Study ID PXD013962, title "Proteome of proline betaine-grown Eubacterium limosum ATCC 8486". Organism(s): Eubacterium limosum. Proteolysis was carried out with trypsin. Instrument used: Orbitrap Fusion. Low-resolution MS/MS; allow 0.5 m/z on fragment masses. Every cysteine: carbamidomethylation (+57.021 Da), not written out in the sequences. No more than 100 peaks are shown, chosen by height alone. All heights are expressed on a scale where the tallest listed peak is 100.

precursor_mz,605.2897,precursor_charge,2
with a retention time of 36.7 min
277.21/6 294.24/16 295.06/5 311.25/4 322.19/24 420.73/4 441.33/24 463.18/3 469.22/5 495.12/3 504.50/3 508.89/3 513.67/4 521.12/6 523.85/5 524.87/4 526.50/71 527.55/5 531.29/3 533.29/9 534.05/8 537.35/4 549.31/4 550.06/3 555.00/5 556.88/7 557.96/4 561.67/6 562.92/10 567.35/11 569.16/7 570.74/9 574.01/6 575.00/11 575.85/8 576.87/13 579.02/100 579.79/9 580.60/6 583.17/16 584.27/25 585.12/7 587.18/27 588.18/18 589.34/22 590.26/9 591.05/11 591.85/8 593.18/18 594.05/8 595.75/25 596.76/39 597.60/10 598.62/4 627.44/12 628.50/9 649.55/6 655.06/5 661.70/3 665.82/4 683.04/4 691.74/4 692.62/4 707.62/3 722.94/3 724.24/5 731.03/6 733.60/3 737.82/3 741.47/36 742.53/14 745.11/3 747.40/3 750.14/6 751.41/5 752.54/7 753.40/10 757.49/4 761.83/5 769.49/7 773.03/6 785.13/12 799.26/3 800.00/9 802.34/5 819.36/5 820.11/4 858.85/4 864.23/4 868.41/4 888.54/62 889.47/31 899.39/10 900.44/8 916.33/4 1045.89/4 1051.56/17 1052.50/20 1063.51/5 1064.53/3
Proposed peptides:
- TGYFNWFFK: 99%
Mods: none | Formula: C63H76N12O13 | Calculated mass: 1208.5655 Da | Backbone bonds with an ion: 6 of 8 | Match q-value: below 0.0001 | Precursor neutral mass: 1208.565 Da
Peak annotations: 277.21 -> y2-NH3+; 294.24 -> y2+ or a3+; 322.19 -> b3+; 441.33 -> y3+; 469.22 -> b4+; 526.50 -> y7++; 583.17 -> b5+; 596.76 -> precursor-H2O++; 627.44 -> y4+; 741.47 -> y5+; 742.53 -> y5+ isotope; 751.41 -> b6-H2O+; 769.49 -> b6+; 888.54 -> y6+; 889.47 -> y6+ isotope; 899.39 -> b7-NH3+; 900.44 -> b7-NH3+ isotope; 1051.56 -> y7+; 1063.51 -> b8+; 1064.53 -> b8+ isotope